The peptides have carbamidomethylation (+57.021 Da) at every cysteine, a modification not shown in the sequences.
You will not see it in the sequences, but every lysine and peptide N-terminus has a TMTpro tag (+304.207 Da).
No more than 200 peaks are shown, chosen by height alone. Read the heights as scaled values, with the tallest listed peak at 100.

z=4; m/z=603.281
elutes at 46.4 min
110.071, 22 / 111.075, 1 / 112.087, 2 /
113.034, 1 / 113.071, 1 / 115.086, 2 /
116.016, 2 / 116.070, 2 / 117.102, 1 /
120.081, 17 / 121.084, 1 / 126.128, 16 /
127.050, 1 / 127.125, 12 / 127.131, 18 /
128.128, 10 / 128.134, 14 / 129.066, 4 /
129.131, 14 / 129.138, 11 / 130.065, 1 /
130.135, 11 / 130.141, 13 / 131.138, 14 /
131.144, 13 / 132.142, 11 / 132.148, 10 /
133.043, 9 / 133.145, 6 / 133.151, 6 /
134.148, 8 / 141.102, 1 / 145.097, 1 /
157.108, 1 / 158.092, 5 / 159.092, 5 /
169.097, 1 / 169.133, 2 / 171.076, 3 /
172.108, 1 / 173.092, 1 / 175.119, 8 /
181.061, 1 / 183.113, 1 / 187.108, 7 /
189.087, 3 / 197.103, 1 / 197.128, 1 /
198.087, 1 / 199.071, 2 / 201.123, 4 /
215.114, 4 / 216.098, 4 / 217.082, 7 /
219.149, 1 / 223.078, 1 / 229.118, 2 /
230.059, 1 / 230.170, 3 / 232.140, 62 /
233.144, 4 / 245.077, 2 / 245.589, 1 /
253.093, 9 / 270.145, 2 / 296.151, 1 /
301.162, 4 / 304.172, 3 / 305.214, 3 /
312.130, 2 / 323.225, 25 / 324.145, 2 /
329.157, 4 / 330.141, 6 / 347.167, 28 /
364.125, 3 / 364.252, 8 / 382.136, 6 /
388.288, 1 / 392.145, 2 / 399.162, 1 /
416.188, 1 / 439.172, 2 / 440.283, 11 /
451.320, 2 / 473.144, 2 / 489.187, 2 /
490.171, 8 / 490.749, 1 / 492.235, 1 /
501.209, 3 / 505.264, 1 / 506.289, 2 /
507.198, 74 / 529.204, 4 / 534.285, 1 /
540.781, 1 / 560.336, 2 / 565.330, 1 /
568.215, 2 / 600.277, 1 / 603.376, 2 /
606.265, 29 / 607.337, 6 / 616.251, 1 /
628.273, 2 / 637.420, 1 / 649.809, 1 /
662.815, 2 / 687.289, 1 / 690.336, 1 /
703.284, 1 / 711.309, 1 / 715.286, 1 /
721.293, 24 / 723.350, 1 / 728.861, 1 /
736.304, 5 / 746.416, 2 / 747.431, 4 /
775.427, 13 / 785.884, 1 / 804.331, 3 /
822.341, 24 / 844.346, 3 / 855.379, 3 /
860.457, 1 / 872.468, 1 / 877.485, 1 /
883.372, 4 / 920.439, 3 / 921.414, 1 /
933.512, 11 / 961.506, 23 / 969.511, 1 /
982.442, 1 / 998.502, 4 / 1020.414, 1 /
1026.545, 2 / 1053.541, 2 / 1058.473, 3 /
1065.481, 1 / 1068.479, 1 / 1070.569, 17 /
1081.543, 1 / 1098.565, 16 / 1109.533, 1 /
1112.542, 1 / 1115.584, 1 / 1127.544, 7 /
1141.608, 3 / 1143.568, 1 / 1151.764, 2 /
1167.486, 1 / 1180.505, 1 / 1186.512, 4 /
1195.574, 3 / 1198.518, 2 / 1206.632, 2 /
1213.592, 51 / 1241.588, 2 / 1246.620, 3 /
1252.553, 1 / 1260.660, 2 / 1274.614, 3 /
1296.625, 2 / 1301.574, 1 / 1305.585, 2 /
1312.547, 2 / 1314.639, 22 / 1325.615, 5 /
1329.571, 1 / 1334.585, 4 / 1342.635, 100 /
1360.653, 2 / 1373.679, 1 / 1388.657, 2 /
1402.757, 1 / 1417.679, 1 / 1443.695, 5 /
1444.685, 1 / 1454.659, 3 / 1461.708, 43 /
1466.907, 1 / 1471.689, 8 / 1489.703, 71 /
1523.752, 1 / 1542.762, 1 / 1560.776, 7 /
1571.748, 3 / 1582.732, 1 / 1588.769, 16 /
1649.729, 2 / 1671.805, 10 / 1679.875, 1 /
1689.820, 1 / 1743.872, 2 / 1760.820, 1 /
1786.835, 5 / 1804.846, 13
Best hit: TNSPAWHDEFVTDVCN[Deamidated]GR
Match confidence: high, 99%
Mods: deamidation on N16 | Molecular formula: C97[13C]7H153N27[15N]2O35S | Matched intensity: 81% | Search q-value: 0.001 | Protein: Protein kinase C epsilon type (Prkce, P09216) | Protein's organism: Rattus norvegicus | Observed mass: 2409.095 Da | Order taken from the database: T1-S3, P4-A5
Assigned peaks: y1 at 175.119, y2 at 232.140, y3 at 347.167, y4 at 507.198, y5 at 606.265, y6 at 721.293, y7 at 822.341, y8 at 921.414, y9 at 1068.479, y11 at 1312.547, b3 at 607.337, b5 at 775.427, b6 at 961.506, b7 at 1098.565, b8 at 1213.592, b9 at 1342.635, b10 at 1489.703, b11 at 1588.769, b12 at 1689.820, b13 at 1804.846, y1-H2O at 157.108, y1-NH3 at 158.092, y2-NH3 at 215.114, y3-H2O at 329.157, y3-NH3 at 330.141, y4-H2O at 489.187, y4-NH3 at 490.171, y4-NH3++ at 245.589, y6-H2O at 703.284, y7-H2O at 804.331, b7-NH3 at 1081.543, b7-H2O++ at 540.781, b8-H2O at 1195.574, b9-NH3 at 1325.615, b9-H2O++ at 662.815, b10-H2O at 1471.689, b11-NH3 at 1571.748, b11-H2O++ at 785.884, b12-H2O at 1671.805, b13-H2O at 1786.835, a5 at 747.431, a6 at 933.512, a7 at 1070.569, a9 at 1314.639, a10 at 1461.708, a11 at 1560.776, internal PA-CO at 141.102, internal PA at 169.097, internal VT-H2O at 183.113, internal TD-CO at 189.087, internal TD-H2O at 199.071, internal VT at 201.123, internal TD at 217.082, internal DE at 245.077, internal HD at 253.093, internal WH-CO at 296.151, internal WH at 324.145, internal HDE-H2O at 364.125, internal HDE at 382.136, internal DEF at 392.145, internal WHD at 439.172, internal PAWH at 492.235, internal HDEF at 529.204, internal WHDE at 568.215, internal PAWHDE at 736.304, imm(H) at 110.071, imm(R-NH3) at 112.087, imm(F) at 120.081, imm(C(cam)) at 133.043, imm(W) at 159.092, tag ion at 305.214, reporter at 126.128, reporter at 127.125, reporter at 127.131, reporter at 128.128, reporter at 128.134, reporter at 129.131, reporter at 129.138, reporter at 130.135, reporter at 130.141, reporter at 131.138, reporter at 131.144, reporter at 132.142, reporter at 132.148, reporter at 133.145, reporter at 133.151, reporter at 134.148, imm(H) iso1 at 111.075, imm(F) iso1 at 121.084, y2 iso1 at 233.144

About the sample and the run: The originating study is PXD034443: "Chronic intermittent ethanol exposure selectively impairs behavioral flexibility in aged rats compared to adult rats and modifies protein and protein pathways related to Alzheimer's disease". Sample organism: Rattus norvegicus. Sample conditions: material: hippocampus; time: young adult (8 weeks old at start); tmt mix: ethanol gavage and water gavage rats; fraction: 14. Enzyme: trypsin. Data acquired on Q Exactive HF.